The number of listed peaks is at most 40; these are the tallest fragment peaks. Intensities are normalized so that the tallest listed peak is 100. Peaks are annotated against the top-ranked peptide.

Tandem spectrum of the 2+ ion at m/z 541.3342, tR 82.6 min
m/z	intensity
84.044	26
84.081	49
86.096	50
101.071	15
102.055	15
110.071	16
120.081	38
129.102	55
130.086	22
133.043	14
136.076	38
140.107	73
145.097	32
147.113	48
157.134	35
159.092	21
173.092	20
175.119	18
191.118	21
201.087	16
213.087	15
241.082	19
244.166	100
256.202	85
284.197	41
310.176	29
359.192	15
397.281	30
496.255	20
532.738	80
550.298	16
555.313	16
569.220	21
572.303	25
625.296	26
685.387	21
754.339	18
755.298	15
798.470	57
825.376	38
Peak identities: 147.11 is y1 +K, 244.17 is y2 +P, 359.19 is y3 +D, 572.30 is y6 +GVG, 685.39 is y7 +L, 798.47 is y8 +L, 284.20 is b2 +K(+56.03)V, 397.28 is b3 +L, 129.10 is y1-H2O, 130.09 is y1-NH3, 157.13 is a1, 256.20 is a2, 213.09 is int(DP), 84.08 is immonium K-NH3, 86.10 is immonium L/I
Candidate: K(+56.03)VLLGVGDPK
Match confidence: 90%
Modified residues: propionylation on K1; Elemental formula: C50H88N12O14; Mass error: -0.4 ppm; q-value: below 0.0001; Protein match: Nucleolar protein 56 (NOP56, O00567); Protein's organism: Homo sapiens; Measured neutral mass: 1080.654 Da; Residues the ladder does not order: K1-V2, G5-G7

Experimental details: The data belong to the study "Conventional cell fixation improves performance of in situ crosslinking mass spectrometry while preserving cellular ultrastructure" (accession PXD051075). The study covers Escherichia coli and Homo sapiens. Conditions of this sample: strain: A549; material: cells; treatment: 4% formaldehyde fixation; dose: 1 mM labeling reagent; time: 30 min labeling; medium: Ham's F-12K with 10% FBS. Proteins were digested with trypsin. Acquisition details: instrument Orbitrap Eclipse, fragmentation HCD.